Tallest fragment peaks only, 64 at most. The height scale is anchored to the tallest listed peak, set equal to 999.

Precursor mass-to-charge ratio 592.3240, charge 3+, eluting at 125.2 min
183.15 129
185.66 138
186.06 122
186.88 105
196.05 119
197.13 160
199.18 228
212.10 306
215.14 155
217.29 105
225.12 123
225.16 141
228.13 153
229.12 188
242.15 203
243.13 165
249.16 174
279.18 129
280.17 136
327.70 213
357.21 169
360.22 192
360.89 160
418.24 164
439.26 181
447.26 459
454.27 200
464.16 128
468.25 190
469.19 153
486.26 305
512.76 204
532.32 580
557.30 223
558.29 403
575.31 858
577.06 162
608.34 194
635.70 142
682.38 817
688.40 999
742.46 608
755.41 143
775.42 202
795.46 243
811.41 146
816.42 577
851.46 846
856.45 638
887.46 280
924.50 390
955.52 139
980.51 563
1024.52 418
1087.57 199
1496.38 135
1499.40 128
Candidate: LDKEPVIEYLQSNVK
Reliability: 99%
Modified residues: none | Chemical formula: C80H131N19O26 | Calculated monoisotopic mass: 1773.9513 Da | Error: -0.6 ppm | Intensity explained: 52% | Protein's organism: Chlorobaculum tepidum
Matched peaks: int(PV) 197.13, int(IE-28) 215.14, int(IE-18) 225.12, b2 229.12, int(LQ) 242.15, int(IE) 243.13, b3 357.21, y3 360.22, int(EPVI) 439.26, y4 447.26, int(KEPV) 454.27, b4-18 468.25, b4 486.26, y5-18 557.30, y5-17 558.29, y5 575.31, b6 682.38, y6 688.40, b7 795.46, y7 851.46, b8 924.50, y8 980.51, b9 1087.57
Likely co-fragmented peptide: AGVAEILVHAPSVDSGVR, charge 3, m/z 592.99; its peaks: b3 228.13, y4 418.24, y8 816.42, y9 887.46, y10 1024.52

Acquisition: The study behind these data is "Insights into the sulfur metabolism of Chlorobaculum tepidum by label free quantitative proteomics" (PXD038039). The biological source of the sample is Chlorobaculum tepidum TLS. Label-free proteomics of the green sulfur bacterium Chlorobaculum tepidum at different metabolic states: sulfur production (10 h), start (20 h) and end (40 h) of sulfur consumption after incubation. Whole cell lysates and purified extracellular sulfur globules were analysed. The sample: material: whole cell lysate; time: 40 hours post incubation. Peptides were generated by digestion with trypsin. MS/MS fragmentation: HCD.